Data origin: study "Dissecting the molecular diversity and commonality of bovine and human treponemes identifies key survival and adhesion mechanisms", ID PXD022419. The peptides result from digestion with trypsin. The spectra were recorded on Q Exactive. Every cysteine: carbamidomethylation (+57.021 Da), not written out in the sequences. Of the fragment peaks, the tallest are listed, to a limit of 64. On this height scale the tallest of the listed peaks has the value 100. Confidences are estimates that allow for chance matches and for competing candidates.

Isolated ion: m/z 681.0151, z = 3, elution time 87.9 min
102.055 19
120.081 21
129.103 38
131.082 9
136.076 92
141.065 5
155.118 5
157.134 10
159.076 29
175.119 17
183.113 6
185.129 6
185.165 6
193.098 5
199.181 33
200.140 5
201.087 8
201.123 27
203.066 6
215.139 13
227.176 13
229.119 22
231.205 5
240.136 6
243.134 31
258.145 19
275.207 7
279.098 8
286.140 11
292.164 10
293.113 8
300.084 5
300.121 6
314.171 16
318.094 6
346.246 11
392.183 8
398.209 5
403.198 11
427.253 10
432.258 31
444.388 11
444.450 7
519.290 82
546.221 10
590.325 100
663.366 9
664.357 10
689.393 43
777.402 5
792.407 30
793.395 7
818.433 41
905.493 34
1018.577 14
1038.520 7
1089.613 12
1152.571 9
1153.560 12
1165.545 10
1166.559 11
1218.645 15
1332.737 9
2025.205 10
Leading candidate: GDLYDLVLNGYEVASGSIR 0.99
Mods: none
Theoretical neutral mass: 2040.0164 Da
Precursor error: +3.5 ppm
Intensity explained: 50%
Backbone bonds with an ion: 9 of 18
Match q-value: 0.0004
Protein match: Aspartate--tRNA(Asp/Asn) ligase (aspS, A0AA87TEY6)
Protein positions: 475-493
Residues the ladder does not order: G1-L3, Y4-L8, G10-Y11, G16-I18
Fragment assignments: y6 590.325, immonium Y 136.076, y5 519.290, y7 689.393, y8 818.433, y4 432.258, SI internal 201.123, DL internal 229.119, a3 258.145, immonium E 102.055, y1 175.119, b3 286.140, b5-H2O 546.221, y11 1152.571, YD internal 279.098, DLY internal 392.183, YE internal 293.113, y10 1038.520, SI-H2O internal 183.113
Another precursor seems to contribute: TGVYKDLADSDLIIEAILETSEAKK/4 at m/z 681.37, with b2 159.076, y2 275.207, y3 346.246, y6 663.366, y7 792.407, y8 905.493, y9 1018.577, y10 1089.613